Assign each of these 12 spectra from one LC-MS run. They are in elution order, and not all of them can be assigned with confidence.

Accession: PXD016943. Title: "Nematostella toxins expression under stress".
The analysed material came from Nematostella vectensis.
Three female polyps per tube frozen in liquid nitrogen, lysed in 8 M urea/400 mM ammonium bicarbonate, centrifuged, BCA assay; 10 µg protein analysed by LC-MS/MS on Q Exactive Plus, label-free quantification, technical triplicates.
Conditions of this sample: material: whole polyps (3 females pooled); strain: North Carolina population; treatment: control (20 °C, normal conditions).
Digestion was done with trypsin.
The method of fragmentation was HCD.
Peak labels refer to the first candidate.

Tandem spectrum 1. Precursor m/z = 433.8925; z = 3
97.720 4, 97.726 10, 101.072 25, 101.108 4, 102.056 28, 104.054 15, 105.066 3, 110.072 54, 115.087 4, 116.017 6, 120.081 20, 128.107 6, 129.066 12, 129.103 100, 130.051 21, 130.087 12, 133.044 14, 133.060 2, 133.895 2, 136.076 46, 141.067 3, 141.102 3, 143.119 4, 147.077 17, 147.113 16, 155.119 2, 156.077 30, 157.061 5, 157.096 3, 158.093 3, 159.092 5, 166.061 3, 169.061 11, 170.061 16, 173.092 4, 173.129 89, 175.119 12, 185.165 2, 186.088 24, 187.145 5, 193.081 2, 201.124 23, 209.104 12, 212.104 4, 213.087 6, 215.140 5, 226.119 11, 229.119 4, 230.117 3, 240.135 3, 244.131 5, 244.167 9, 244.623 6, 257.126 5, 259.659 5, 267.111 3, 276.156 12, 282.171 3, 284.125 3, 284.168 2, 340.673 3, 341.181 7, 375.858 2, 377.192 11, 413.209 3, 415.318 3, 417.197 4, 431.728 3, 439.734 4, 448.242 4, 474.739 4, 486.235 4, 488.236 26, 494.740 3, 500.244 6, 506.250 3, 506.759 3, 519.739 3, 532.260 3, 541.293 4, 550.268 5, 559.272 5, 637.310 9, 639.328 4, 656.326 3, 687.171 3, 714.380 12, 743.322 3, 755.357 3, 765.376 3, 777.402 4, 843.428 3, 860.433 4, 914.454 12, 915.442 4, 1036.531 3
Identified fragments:
156.077 y1 +H
284.168 y2 +K
413.209 y3 +E
500.244 y4 +S
714.380 y6 +TL
843.428 y7 +E
914.454 y8 +A
550.268 y10^2+ +GQ
201.124 b2 +TV
240.135 b3-H2O
173.129 a2
101.072 Q immonium
101.108 K immonium
102.056 E immonium
110.072 H immonium
Proposed sequence: TVGQAETLSEKH - 90%

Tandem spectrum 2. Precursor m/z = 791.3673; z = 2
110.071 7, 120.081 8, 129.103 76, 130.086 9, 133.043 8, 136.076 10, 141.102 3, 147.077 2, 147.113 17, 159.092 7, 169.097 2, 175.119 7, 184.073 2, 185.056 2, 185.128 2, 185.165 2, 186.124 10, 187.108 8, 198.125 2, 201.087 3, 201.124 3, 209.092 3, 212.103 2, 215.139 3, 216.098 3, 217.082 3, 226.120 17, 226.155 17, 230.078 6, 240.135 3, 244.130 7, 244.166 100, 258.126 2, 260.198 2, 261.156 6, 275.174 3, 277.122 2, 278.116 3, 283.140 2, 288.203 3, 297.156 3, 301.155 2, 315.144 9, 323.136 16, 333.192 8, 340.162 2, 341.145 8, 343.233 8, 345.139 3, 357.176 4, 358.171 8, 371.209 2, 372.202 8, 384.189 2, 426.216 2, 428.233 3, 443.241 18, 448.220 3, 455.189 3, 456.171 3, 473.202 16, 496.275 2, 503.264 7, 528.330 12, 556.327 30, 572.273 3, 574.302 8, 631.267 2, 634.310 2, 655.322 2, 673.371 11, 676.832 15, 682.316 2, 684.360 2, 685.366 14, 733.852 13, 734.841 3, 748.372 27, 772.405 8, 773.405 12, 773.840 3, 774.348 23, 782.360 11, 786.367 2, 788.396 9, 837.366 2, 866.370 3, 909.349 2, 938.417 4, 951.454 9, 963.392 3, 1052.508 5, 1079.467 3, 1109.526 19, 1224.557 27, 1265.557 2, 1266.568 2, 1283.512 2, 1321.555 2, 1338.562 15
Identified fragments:
147.113 y1 +K
244.166 y2 +P
343.233 y3 +V
503.264 y4 +C[+57.0215]
574.302 y5 +A
673.371 y6 +V
788.396 y7 +D
951.454 y8 +Y
1052.508 y9 +T
1109.526 y10 +G
1224.557 y11 +D
676.832 y12^2+ +K
733.852 y13^2+ +N
230.078 b2 +N[+0.9840]N
358.171 b3 +K
473.202 b4 +D
631.267 b6 +GT
909.349 b8 +YD
455.189 b8^2+
1079.467 b10 +VA
1338.562 b12 +C[+57.0215]V
129.103 y1-H2O
130.086 y1-NH3
226.155 y2-H2O
340.162 b3-H2O
341.145 b3-NH3
456.171 b4-NH3
1321.555 b12-NH3
782.360 precursor-H2O^2+
244.130 int(KD)
133.043 C(cam) immonium
136.076 Y immonium
Proposed sequence: N[+0.9840]NKDGTYDVAC[+57.0215]VPK - 85%; NN[+0.9840]KDGTYDVAC[+57.0215]VPK - 15%
These differ only in where the modification sits.

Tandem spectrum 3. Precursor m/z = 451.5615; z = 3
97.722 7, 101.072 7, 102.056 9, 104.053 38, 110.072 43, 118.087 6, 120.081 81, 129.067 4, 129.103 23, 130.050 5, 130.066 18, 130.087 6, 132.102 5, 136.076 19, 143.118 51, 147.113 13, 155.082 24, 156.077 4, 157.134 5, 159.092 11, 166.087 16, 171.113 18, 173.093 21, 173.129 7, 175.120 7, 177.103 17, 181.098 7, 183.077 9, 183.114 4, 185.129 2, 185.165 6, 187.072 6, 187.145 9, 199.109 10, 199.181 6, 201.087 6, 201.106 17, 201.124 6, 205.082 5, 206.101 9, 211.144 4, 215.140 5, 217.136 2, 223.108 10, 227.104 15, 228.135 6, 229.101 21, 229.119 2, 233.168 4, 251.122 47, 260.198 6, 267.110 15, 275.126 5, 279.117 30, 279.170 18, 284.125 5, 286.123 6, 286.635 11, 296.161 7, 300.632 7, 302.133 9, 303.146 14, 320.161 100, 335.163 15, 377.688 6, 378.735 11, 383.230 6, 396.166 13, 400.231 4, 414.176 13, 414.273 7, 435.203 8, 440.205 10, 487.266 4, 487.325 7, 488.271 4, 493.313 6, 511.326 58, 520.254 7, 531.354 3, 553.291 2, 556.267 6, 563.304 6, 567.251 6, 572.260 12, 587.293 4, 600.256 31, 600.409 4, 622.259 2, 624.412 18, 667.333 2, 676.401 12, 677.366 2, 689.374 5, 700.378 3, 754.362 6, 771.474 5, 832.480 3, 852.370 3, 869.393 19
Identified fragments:
166.087 y1 +F
303.146 y2 +H
440.205 y3 +H
553.291 y4 +I
667.333 y5 +N
754.362 y6 +S
377.688 y6^2+
869.393 y7 +D
435.203 y7^2+
520.254 y9^2+ +GI
201.087 b2 +EA
852.370 y7-NH3
183.077 b2-H2O
296.161 b3-H2O
102.056 a1
173.093 a2
110.072 H immonium
120.081 F immonium
Proposed sequence: EALGIDSNIHHF - 99%

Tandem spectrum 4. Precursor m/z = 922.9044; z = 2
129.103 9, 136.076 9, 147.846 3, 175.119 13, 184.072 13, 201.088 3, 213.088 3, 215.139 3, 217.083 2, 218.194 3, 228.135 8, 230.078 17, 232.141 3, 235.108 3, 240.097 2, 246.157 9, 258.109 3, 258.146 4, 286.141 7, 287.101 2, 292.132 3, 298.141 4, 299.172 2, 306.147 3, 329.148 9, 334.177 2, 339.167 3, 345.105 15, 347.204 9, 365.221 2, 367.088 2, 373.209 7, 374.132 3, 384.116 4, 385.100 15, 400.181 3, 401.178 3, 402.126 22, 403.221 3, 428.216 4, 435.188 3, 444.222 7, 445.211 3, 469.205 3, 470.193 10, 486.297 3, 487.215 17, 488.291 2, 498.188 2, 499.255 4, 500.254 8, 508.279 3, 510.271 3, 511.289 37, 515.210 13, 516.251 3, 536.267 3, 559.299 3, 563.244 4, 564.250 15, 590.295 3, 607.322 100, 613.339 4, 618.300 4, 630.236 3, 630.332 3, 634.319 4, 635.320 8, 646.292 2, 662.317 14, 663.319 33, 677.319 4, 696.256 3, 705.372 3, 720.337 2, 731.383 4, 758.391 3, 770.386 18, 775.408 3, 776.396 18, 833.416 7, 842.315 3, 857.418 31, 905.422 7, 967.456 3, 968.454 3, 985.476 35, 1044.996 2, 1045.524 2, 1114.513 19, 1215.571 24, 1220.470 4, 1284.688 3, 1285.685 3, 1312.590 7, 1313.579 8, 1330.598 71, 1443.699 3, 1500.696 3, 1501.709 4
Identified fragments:
175.119 y1 +R
246.157 y2 +A
347.204 y3 +T
510.271 y4 +Y
607.322 y5 +P
770.386 y6 +Y
857.418 y7 +S
985.476 y8 +Q
1114.513 y9 +E
1215.571 y10 +T
1330.598 y11 +D
1500.696 y13 +GI
230.078 b2 +NN[+0.9840]
345.105 b3 +D
402.126 b4 +G
515.210 b5 +I
630.236 b6 +D
590.295 y5-NH3
967.456 y8-H2O
968.454 y8-NH3
1312.590 y11-H2O
1313.579 y11-NH3
384.116 b4-H2O
385.100 b4-NH3
498.188 b5-NH3
842.315 b8-H2O
1220.470 b11-H2O
374.132 a4
487.215 a5
217.083 int(DT)
240.097 int(EQ-H2O)
258.109 int(EQ)
286.141 int(DGI)
136.076 Y immonium
1501.709 y13 13C
Proposed sequence: NN[+0.9840]DGIDTEQSYPYTAR - 65%; N[+0.9840]NDGIDTEQSYPYTAR - 30%
These differ only in where the modification sits.

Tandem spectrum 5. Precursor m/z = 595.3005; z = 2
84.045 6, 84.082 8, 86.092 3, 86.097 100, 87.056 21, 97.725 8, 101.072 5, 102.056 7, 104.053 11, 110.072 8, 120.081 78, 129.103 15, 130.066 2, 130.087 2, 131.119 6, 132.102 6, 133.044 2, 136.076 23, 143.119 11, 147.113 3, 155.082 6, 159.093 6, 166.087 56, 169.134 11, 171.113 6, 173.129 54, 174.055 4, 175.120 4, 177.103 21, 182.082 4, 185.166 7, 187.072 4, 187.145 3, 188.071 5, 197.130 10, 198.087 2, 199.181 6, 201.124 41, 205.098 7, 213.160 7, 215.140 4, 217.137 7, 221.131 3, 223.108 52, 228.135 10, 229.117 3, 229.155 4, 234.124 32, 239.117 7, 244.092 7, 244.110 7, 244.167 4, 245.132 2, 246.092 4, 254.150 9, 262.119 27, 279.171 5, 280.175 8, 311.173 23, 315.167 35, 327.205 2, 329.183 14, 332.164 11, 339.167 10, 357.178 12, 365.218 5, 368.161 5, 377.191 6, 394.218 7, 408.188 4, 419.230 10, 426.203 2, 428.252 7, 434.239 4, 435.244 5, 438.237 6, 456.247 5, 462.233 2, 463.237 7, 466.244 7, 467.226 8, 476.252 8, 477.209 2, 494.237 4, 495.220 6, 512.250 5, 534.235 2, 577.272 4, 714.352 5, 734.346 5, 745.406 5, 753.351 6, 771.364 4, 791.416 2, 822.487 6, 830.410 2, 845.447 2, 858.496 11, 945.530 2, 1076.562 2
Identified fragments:
166.087 y1 +F
223.108 y2 +G
419.230 y4 +PV
476.252 y5 +G
734.346 y8 +SGN
187.072 b2 +EG
244.092 b3 +G
357.178 b4 +I
456.247 b5 +V
771.364 b9
205.098 y2-H2O
339.167 b4-H2O
438.237 b5-H2O
753.351 b9-H2O
102.056 a1
329.183 a4
428.252 a5
228.135 int(GGI)
254.150 int(GPV)
311.173 int(GPVG)
327.205 int(GGIV)
84.045 E-H2O immonium
86.097 L/I immonium
87.056 N immonium
120.081 F immonium
Proposed sequence: EGGIVSGNGPVGF - 99%

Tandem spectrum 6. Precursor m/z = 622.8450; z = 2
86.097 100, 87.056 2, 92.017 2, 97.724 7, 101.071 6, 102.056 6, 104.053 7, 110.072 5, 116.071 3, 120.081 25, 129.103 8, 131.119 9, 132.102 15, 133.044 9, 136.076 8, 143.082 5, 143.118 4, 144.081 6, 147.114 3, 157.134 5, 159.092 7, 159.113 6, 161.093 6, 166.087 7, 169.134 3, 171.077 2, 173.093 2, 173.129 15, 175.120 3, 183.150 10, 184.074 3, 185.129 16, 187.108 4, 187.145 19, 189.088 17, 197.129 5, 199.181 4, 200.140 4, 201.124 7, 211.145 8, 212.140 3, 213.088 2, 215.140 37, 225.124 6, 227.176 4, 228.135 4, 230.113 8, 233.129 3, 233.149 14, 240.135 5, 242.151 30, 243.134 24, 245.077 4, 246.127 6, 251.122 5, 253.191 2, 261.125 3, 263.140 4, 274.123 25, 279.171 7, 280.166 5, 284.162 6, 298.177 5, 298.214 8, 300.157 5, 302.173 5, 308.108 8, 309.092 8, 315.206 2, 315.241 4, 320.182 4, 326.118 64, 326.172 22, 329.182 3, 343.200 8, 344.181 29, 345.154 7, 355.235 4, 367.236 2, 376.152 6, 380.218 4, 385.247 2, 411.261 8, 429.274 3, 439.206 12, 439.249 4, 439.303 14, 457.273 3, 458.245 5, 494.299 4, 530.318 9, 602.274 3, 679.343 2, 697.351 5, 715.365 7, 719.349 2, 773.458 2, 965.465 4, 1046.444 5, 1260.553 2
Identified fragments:
132.102 y1 +L
233.149 y2 +T
320.182 y3 +S
530.318 y5 +PI
242.151 b2 +LQ
355.235 b3 +I
715.365 b7
215.140 y2-H2O
302.173 y3-H2O
225.124 b2-NH3
697.351 b7-H2O
280.166 int(PIS-H2O)
298.177 int(PIS)
329.182 int(QIS)
86.097 L/I immonium
101.071 Q immonium
102.056 E immonium
Proposed sequence: LQISGSEPISTL - 99%

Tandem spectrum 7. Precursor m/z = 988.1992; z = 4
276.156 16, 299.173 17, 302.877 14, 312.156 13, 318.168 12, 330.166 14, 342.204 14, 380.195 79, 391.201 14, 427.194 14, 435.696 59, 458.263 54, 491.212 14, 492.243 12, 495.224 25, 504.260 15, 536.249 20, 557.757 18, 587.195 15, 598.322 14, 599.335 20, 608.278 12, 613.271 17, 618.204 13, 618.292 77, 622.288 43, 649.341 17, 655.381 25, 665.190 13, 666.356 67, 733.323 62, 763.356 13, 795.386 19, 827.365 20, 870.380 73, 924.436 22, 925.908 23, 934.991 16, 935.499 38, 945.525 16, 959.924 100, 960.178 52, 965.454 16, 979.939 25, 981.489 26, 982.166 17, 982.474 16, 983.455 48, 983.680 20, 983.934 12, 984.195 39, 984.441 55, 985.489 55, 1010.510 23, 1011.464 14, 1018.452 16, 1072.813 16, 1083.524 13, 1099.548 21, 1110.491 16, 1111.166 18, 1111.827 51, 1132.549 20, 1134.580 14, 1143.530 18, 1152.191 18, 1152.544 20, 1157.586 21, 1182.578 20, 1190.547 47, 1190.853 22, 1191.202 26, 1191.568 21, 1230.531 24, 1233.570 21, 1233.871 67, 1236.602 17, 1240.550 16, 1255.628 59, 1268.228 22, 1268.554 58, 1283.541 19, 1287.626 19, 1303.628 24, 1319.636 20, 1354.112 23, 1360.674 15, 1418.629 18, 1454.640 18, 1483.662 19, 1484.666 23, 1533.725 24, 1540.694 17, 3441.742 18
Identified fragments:
458.263 y4
618.292 y5 +C[+57.0215]
733.323 y6 +D
870.380 y7 +H
435.696 y7^2+
983.455 y8 +L
492.243 y8^2+
557.757 y9^2+ +M
622.288 y10^2+ +E
1018.452 y26^3+
1152.191 y29^3+ +KLC[+57.0215]
1190.547 y30^3+ +D
380.195 b3 +IHE
495.224 b4 +D
1011.464 b8
1483.662 b25^2+
1072.813 b27^3+ +LH
1111.166 b28^3+ +D
1268.228 b32^3+
965.454 y8-H2O
613.271 y10-H2O^2+
1454.640 y12-NH3
763.356 b13-NH3^2+
983.680 precursor-NH3^4+
312.156 int(PVD)
983.934 precursor-NH3^4+ 13C
1268.554 b32^3+ 13C
Proposed sequence: IHEDKLC[+57.0215]DMLTSVGDRFSEDEIDEMLHDC[+57.0215]PVDK with an M+1 precursor - 90%

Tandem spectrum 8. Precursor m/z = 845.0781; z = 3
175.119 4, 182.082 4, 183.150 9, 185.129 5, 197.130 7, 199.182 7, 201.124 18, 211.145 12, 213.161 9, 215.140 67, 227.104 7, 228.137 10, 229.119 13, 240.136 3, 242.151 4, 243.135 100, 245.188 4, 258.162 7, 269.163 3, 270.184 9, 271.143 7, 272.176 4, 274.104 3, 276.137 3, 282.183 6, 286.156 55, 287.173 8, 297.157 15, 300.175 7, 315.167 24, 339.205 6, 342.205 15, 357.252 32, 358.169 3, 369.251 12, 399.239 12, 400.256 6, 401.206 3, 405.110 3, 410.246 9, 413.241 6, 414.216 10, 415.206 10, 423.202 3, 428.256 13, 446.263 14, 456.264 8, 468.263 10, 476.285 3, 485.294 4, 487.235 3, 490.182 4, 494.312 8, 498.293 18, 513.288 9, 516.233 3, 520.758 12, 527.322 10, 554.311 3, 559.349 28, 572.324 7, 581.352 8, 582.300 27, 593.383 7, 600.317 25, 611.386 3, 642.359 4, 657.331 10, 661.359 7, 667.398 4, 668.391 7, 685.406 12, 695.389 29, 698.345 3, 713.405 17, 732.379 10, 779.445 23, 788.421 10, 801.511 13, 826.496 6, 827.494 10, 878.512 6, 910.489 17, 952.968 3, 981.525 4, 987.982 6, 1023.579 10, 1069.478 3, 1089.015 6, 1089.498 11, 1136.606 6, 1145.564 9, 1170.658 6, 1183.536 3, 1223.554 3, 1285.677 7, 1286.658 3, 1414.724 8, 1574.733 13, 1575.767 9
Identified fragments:
357.252 y3 +PIK
494.312 y4 +H
593.383 y5 +V
779.445 y7 +GE
910.489 y8 +M
1023.579 y9 +L
1170.658 y10 +F
1285.677 y11 +D
1414.724 y12 +E
1574.733 y13 +C[+57.0215]
987.982 y17^2+
1089.015 y19^2+ +SD
1145.564 y20^2+ +I
243.135 b2 +IE
698.345 b7-H2O
215.140 a2
274.104 int(SDA)
401.206 int(ASEL)
405.110 int(C[+57.0215]ED)
423.202 int(GEVH)
Proposed sequence: IEISDASELC[+57.0215]EDFLMGEVHPIK with an M+1 precursor - 99%

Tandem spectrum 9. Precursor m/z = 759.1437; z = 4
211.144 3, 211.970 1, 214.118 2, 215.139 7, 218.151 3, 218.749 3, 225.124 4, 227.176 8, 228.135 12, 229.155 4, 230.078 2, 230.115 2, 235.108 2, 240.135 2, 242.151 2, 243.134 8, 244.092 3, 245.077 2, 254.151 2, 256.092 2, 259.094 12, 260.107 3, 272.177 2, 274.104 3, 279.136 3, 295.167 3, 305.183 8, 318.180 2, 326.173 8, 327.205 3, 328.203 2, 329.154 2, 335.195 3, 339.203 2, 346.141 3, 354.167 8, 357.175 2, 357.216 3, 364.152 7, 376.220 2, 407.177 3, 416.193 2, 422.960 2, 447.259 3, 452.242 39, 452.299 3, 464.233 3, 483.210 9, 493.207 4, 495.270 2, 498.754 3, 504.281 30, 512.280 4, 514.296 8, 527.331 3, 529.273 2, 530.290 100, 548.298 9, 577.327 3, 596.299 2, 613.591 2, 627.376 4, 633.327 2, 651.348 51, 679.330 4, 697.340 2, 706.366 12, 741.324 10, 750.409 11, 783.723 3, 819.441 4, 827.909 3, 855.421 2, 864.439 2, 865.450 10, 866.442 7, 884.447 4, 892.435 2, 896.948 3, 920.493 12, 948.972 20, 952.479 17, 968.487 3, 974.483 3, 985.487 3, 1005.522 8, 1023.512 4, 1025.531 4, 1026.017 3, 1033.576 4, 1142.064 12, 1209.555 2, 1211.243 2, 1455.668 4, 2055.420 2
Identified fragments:
218.151 y2 +AK
305.183 y3 +S
376.220 y4 +A
447.259 y5 +A
504.281 y6 +G
651.348 y7 +F
326.173 y7^2+
750.409 y8 +V
865.450 y9 +D
952.479 y10 +S
1023.512 y11 +A
633.327 y13^2+ +EL
527.331 b5
968.487 b9
1455.668 b14
827.909 b16^2+ +KA
884.447 b17^2+ +L
948.972 b18^2+ +E
1005.522 b19^2+ +L
1142.064 b22^2+ +ASD
240.135 b3-H2O
1209.555 b12-H2O
230.115 int(AAS)
256.092 int(ASD-H2O)
274.104 int(ASD)
357.216 int(LDK)
Proposed sequence: ISGIRPNDDGDSLDKALELASDVFGAASAK with an M+1 precursor - 99%

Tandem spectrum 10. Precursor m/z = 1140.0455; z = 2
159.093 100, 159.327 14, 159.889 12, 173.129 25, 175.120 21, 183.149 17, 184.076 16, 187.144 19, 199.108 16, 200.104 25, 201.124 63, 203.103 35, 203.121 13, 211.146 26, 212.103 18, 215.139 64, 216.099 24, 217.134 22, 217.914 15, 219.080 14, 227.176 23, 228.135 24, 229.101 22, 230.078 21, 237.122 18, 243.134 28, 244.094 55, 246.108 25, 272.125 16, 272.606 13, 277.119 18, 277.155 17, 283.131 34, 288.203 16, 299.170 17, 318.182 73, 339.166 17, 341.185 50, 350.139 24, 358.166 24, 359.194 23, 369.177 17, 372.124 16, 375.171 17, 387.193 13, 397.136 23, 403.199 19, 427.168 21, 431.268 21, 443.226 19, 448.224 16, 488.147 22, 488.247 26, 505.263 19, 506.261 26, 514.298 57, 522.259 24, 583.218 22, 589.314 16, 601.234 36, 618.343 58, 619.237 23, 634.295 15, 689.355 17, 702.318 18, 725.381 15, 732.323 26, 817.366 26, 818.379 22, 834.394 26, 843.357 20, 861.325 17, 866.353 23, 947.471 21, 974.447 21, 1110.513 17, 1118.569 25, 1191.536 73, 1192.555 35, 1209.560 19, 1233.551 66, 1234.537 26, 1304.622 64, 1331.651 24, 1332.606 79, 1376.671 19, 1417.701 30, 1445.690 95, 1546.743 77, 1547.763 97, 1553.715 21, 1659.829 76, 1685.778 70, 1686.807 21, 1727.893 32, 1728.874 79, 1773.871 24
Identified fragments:
505.263 y4
618.343 y5 +L
947.471 y8 +DDV
1191.536 y10 +DE
1304.622 y11 +L
1417.701 y12 +I
1546.743 y13 +E
1659.829 y14 +I
619.237 b5
732.323 b6 +I
974.447 b8 +EI
359.194 y3-H2O
488.147 b4-H2O
601.234 b5-H2O
843.357 b7-H2O
Proposed sequence: EDC[+57.0215]TLIEILDEDDVLQETK with an M+1 precursor - 90%

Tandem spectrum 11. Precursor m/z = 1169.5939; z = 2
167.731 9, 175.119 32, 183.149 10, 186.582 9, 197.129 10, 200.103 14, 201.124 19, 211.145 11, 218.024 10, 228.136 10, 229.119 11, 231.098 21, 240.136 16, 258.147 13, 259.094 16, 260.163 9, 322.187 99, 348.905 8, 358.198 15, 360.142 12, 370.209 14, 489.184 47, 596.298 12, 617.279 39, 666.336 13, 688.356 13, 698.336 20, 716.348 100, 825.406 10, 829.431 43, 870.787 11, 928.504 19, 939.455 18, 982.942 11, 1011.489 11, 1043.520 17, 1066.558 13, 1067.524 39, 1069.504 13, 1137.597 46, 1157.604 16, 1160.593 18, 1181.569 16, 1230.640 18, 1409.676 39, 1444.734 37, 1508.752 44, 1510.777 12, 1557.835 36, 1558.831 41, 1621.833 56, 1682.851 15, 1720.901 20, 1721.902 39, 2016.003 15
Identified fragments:
175.119 y1 +R
322.187 y2 +F
1181.569 y9
1409.676 y11 +DI
1508.752 y12 +V
1621.833 y13 +I
1720.901 y14 +V
231.098 b2 +TE
360.142 b3 +E
489.184 b4 +E
617.279 b5 +K
716.348 b6 +V
829.431 b7 +I
928.504 b8 +V
1043.520 b9 +D
2016.003 b17
1557.835 y13-CH4SO
698.336 b6-H2O
688.356 a6
201.124 int(DI-CO)
229.119 int(DI)
240.136 int(EK-H2O)
258.147 int(EK)
259.094 int(EE)
1558.831 y13-CH4SO 13C
1721.902 y14 13C
Proposed sequence: TEEEKVIVDILENQLM[+15.9949]DFR with an M+1 precursor - 99%

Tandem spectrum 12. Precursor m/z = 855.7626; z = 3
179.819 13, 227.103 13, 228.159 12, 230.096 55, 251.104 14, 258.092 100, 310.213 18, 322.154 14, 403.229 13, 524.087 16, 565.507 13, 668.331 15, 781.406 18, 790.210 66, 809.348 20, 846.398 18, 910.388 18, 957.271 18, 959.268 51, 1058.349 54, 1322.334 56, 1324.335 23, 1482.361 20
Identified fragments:
322.154 y2 +M[+15.9949]R
809.348 y7
910.388 y8 +T
668.331 b7
781.406 b8 +L
846.398 y8-CH4SO
Proposed sequence: GADDPVLLLPELC[+57.0215]FLTGLSDDM[+15.9949]R with an M+2 precursor - 60%